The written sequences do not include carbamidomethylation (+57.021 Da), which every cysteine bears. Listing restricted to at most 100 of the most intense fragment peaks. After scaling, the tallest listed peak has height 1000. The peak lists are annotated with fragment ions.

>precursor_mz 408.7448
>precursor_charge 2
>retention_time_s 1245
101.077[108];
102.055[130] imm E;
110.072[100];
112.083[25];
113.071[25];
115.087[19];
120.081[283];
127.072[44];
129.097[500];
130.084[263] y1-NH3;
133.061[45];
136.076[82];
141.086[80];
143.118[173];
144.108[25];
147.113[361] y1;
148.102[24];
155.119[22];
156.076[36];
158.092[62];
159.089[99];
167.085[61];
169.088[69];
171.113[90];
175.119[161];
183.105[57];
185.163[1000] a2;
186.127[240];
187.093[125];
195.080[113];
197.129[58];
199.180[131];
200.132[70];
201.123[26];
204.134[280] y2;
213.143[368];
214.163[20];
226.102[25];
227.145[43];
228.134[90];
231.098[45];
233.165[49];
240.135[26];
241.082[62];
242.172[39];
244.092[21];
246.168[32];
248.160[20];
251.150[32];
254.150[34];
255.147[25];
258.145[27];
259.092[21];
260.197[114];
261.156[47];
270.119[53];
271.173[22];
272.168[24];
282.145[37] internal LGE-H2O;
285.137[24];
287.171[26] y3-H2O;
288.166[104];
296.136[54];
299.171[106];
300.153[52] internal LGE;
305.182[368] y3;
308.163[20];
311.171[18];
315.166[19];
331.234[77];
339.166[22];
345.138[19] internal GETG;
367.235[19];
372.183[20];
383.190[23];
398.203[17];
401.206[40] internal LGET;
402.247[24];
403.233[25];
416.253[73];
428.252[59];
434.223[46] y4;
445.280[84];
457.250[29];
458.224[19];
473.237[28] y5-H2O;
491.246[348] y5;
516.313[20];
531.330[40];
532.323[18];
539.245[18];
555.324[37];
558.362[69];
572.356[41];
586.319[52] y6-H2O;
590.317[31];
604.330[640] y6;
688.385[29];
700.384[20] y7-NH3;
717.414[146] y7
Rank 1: VLLGETGK (very high)
Chemical formula: C36H65N9O12
Calculated monoisotopic mass: 815.4753 Da
Share of listed intensity explained: 42%
Bond coverage: 7 of 7
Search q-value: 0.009
Source protein: Small ribosomal subunit protein uS17 (RPS11, P62280)
Location: 23-30
Organism: Homo sapiens
Order not fixed by the main ion series: none

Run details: Sample from Homo sapiens. The study maps the protein interaction partners of the poorly characterised human protein C3orf33. U2OS cells stably expressing C3orf33 with an N-terminal or C-terminal 3xFlag tag were used for anti-Flag affinity purification followed by mass spectrometry. Sample conditions: strain: U2OS; material: cells; genotype: stable expression of 3xFlag-tagged C3orf33; treatment: anti-Flag affinity purification; medium: DMEM high glucose with 10% FBS; extract: anti-Flag bead eluate (3xFlag peptide competition). enzyme=trypsin. The mass spectrometer used for acquisition was Q Exactive.